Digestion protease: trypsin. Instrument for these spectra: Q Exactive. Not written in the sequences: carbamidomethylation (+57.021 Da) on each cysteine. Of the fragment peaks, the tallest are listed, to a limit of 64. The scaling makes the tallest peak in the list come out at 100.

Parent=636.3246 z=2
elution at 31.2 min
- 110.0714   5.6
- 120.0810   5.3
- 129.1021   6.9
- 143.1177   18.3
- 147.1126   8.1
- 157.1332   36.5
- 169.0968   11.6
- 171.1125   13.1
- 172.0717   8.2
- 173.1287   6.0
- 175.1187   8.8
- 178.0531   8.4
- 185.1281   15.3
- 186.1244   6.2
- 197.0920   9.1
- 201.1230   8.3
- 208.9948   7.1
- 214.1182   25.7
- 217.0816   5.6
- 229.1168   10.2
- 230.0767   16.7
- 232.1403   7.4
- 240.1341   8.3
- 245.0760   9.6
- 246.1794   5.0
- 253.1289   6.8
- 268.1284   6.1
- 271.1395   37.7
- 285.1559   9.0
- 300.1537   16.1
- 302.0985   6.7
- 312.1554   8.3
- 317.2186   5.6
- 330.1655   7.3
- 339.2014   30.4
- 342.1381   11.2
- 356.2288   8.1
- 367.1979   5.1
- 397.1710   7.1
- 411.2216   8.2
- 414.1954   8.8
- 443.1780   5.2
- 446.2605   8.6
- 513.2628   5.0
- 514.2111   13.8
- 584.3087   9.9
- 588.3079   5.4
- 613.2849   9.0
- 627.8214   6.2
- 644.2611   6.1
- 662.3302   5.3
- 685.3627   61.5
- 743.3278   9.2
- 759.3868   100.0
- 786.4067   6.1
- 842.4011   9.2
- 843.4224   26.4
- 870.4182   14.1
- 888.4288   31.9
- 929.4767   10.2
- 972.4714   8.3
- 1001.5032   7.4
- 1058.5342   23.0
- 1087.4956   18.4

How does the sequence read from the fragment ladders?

A neutral mass of 1270.635 Da follows from the precursor at m/z 636.3246 with charge 2+.

y ladder as read from the C-terminus, with water plus a proton (19.018) as the base:
y1 147.1126: +128.0948 = K
y2 246.1794: +99.0668 = V
y3 317.2186: +71.0392 = A
y4 446.2605: +129.0419 = E
y6 662.3302: +216.0697 = possibly D + T, or E + S
y7 759.3868: +97.0566 = P
y8 888.4288: +129.0420 = E
y10 1058.5342: +170.1054 = possibly A + V, or G + L/I
Gap between the last y ion and the whole peptide (MH+): 213.11 = possibly G + R, or N + V

b-ion series, N-terminus onward, starting at 1.007 (a proton):
b2 214.1182: +213.1109 = possibly G + R, or N + V
b3 271.1395: +57.0213 = G
b5 513.2628: +242.1233 = possibly E + L/I, or K + N

Joining the ladders at b 271.1395 and y 888.4288: 113.08 = L/I

From these steps alone: [gap 213.1109]GLEP[gap 216.0697]EAVK. Read L as L or I.

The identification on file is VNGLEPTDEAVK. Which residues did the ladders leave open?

213.1109 = VN (calculated 213.111)
216.0697 = TD (calculated 216.075)
The peptide's calculated mass is 1270.640 Da.

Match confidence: very likely
Fragment annotation: 147.1126 = y1+, 246.1794 = y2+, 317.2186 = y3+, 446.2605 = y4+, 662.3302 = y6+, 759.3868 = y7+, 888.4288 = y8+, 1058.5342 = y10+, 214.1182 = b2+, 271.1395 = b3+, 513.2628 = b5+, 129.1021 = y1-H2O+, 870.4182 = y8-H2O+, 197.0920 = b2-NH3+, 253.1289 = b3-H2O+, 367.1979 = b4-NH3+, 186.1244 = a2+, 285.1559 = internal NGL, 300.1537 = internal GLE, 414.1954 = internal NGLE, 443.1780 = internal EPTD, 514.2111 = internal PTDEA, 613.2849 = internal PTDEAV